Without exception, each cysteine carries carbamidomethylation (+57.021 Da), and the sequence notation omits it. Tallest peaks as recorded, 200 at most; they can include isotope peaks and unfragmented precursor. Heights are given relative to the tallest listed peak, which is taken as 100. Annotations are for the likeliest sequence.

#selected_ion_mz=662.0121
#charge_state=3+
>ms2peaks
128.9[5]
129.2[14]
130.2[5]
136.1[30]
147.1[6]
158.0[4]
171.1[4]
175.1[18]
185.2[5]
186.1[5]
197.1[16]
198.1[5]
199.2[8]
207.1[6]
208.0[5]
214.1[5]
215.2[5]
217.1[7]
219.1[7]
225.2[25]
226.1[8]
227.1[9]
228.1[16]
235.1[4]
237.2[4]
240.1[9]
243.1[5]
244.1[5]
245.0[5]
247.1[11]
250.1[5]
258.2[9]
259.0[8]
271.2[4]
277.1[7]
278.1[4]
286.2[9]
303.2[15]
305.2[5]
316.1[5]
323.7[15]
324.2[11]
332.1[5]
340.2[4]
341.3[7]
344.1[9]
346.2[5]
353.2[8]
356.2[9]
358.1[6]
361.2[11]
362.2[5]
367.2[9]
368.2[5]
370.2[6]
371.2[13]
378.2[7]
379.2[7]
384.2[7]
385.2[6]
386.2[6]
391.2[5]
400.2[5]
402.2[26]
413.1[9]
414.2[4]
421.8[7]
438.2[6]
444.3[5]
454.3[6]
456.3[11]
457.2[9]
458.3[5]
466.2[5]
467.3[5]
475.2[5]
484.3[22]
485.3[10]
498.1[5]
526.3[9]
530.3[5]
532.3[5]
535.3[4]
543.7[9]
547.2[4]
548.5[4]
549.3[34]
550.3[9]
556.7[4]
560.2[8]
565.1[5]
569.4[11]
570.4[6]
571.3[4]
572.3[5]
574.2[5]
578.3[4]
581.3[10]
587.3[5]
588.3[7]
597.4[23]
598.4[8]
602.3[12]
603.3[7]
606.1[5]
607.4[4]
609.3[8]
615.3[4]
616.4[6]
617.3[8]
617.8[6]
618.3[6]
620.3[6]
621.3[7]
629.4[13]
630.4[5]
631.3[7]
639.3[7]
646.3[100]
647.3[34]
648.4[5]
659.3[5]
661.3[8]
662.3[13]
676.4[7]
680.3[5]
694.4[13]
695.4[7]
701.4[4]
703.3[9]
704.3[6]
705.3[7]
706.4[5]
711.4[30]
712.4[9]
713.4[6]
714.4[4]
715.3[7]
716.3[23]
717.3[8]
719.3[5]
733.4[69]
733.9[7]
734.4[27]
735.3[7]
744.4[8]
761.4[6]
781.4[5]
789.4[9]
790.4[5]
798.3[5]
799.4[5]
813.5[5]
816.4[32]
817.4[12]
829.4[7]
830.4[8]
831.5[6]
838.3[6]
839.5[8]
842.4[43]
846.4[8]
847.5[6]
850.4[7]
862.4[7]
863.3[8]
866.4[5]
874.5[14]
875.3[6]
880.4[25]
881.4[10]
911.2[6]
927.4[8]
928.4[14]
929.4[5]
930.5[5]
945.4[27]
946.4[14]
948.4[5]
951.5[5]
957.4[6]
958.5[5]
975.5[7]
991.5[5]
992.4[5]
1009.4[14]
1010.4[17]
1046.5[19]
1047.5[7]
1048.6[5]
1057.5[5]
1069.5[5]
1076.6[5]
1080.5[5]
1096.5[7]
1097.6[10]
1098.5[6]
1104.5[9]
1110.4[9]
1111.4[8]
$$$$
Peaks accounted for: y5 at 646.3; y6 at 733.4; y5 M+1 at 647.3; y4 at 549.3; imm. Y at 136.1; b6 at 711.4; y3 at 402.2; y7 at 880.4; b5 at 597.4; y6-17 at 716.3; b4 at 484.3; y1 at 175.1; y2 at 303.2; y5(2+) at 323.7; b7 at 874.5; y8 at 1009.4; y15(2+) at 928.4; b3 at 371.2; y5-17 at 629.4; y11(2+) or b6-17 at 694.4; a5 at 569.4; a4 at 456.3; y7 M+1 at 881.4; b4 M+1 at 485.3; y4 M+1 at 550.3; b9 at 1104.5; b2 at 258.2; b6 M+1 at 712.4; b6(2+) at 356.2; y6(2+) at 367.2; b2-18 at 240.1; b3-18 at 353.2; a7 at 846.4; y7-17 at 863.3; y6-17 M+1 at 717.3; b5 M+1 at 598.4; b8 at 975.5; b7 M+1 at 875.3; y5-17 M+1 at 630.4
What it could be:
1. KELIINYTEM(ox)SPFVQR	very strong, 99%
Mods: oxidation on M10; Intensity explained: 38%; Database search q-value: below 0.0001; Protein: Phycobilisome linker polypeptide (Tery_0999, Q117E7); Organism: Trichodesmium erythraeum; Measured neutral mass: 1983.014 Da

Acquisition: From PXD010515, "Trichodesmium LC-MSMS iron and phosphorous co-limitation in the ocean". In terms of species, the sample is from Trichodesmium erythraeum IMS101. Recorded for this sample: strain: IMS101. Peptides were produced with trypsin as the protease. Acquisition instrument: Orbitrap Fusion. Fragment masses are of low resolution, good to about 0.5 m/z.